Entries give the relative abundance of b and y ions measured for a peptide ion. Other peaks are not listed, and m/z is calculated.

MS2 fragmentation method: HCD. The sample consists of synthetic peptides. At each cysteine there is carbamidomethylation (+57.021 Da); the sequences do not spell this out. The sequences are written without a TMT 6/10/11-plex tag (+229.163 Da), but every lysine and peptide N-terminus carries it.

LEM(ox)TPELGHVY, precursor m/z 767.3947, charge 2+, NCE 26
281.150 2 <y2>
343.254 2 <b1>
418.208 6 <y3>
472.297 2 <b2>
475.230 5 <y4>
588.314 4 <y5>
619.332 1 <b3>
627.323 100 <b9++>
676.858 64 <b10++>
720.380 6 <b4>
814.409 3 <y7>
946.475 12 <b6>
1059.559 14 <b7>
1116.581 35 <b8>
1191.535 2 <y10>
1253.640 2 <b9>

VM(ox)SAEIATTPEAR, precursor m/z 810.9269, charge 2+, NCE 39
175.119 56 <y1>
246.156 100 <y2>
329.239 70 <b1>
472.251 29 <y4>
476.274 5 <b2>
563.306 4 <b3>
573.299 11 <y5>
634.343 4 <b4>
674.347 6 <y6>
745.384 13 <y7>
763.386 14 <b5>
858.468 12 <y8>
876.470 5 <b6>
947.507 3 <b7>
987.511 5 <y9>
1058.548 7 <y10>
1145.580 7 <y11>

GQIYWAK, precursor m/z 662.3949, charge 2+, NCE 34
287.192 27 <b1>
376.276 67 <y1>
415.250 70 <b2>
447.313 81 <y2>
528.334 65 <b3>
633.392 75 <y3>
691.398 92 <b4>
796.456 100 <y4>
877.477 49 <b5>
909.540 35 <y5>
948.514 38 <b6>
1037.598 18 <y6>